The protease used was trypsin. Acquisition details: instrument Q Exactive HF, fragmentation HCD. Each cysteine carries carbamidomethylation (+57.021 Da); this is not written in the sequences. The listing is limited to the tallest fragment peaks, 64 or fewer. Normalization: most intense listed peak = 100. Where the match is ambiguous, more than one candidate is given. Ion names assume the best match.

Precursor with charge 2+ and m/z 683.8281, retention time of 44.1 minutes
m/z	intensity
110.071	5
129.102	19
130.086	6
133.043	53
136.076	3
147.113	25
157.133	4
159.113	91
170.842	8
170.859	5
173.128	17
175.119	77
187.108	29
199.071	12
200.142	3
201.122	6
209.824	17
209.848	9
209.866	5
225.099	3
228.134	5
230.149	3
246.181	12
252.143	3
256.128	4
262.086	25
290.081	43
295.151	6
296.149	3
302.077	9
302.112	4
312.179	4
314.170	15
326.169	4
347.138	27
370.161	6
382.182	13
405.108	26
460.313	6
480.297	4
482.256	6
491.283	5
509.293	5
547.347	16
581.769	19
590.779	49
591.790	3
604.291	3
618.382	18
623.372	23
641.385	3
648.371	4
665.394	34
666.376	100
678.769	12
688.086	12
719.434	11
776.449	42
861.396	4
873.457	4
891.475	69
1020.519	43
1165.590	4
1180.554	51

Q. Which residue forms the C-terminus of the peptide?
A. K (lysine).

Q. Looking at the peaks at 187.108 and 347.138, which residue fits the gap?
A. Observed 160.030, residue mass 160.031, matched to cysteine (C) with carbamidomethylation.

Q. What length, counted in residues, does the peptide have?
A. 13 amino acid residues.

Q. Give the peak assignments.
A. 159.11 -> a2, 891.48 -> y9, 133.04 -> imm(C(cam)), 1180.55 -> y11, 590.78 -> y11(2+), 290.08 -> int(CE), 1020.52 -> y10, 776.45 -> y8, 187.11 -> b2, 347.14 -> b3, 405.11 -> int(CED), 262.09 -> int(CE-CO), 147.11 -> y1, 129.10 -> y1-H2O, 581.77 -> y11-H2O(2+), 618.38 -> y6, 547.35 -> y5, 246.18 -> y2, 719.43 -> y7, 130.09 -> y1-NH3, 460.31 -> y4, 873.46 -> y9-H2O

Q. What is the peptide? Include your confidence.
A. SVCEDGTASTIVK, probability 0.99

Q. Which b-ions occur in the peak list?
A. b2 and b3.

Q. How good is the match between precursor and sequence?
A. Compared with the calculated m/z (683.8296), the error amounts to -2.2 ppm.